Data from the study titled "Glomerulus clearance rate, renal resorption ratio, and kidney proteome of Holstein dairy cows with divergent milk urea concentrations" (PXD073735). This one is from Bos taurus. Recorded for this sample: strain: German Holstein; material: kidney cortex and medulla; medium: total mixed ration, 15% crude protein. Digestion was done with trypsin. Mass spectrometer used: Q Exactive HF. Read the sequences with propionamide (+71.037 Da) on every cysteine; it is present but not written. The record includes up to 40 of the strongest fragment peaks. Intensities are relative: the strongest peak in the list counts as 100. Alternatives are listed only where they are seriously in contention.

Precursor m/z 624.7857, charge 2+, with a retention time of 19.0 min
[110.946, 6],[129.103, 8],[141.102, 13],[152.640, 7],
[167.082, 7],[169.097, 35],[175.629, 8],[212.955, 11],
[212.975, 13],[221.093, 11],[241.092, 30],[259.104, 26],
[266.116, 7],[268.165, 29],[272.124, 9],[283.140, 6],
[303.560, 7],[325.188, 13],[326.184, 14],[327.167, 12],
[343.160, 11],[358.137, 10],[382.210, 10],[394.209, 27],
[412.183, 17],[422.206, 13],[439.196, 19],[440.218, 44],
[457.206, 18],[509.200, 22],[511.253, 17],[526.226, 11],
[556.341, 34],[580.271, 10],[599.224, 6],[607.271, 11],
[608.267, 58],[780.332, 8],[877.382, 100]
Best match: GNSLPSSGEACR - 0.90
Monoisotopic mass: 1247.5564 Da; Precursor mass error: +0.3 ppm; Intensity explained: 27%; Bond coverage: 3 of 11; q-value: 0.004; Taxon: Bos taurus; Stretches of unproven order: G1-S3, S6-R12
Assigned peaks:
b3-H2O: 241.092
b3: 259.104
internal-PSS: 272.124
y8²⁺: 439.196
y7: 780.332
y8: 877.382